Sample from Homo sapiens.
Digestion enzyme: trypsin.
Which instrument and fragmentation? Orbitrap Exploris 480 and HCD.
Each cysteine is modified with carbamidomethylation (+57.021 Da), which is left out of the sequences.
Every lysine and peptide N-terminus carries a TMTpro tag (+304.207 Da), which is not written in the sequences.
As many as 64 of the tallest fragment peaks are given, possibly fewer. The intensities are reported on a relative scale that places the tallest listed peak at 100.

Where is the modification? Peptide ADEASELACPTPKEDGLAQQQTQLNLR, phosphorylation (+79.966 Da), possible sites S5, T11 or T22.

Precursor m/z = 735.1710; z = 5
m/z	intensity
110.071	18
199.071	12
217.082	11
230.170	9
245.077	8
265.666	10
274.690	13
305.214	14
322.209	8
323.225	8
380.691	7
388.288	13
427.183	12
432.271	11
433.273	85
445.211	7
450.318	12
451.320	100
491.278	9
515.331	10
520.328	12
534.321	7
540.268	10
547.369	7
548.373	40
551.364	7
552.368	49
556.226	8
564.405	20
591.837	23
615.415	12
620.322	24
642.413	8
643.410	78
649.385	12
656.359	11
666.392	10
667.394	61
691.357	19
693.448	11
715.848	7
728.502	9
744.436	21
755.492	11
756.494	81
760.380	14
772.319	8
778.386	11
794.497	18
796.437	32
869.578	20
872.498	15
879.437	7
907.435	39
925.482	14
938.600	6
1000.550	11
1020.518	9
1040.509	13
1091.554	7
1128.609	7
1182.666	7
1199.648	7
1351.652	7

A fit to b5 at 778.386, b6 at 907.435 and b7 at 1020.518 is obtained with T11 and not with S5. y6 at 744.436, y7 at 872.498 and y8 at 1000.550 will fit T11 but will not fit T22. Position of the modification: T11. Written out: ADEASELACPT[Phospho]PKEDGLAQQQTQLNLR.

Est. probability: 99%
Assigned peaks: 907.44 is b6, 620.32 is b3, 744.44 is y6, 691.36 is b4, 872.50 is y7, 760.38 is b5-H2O, 305.21 is cleaved tag, 1000.55 is y8, 778.39 is b5, 515.33 is y4, 491.28 is b2, 1020.52 is b7, 1091.55 is b8, 879.44 is a6, 1199.65 is y10, 1128.61 is y9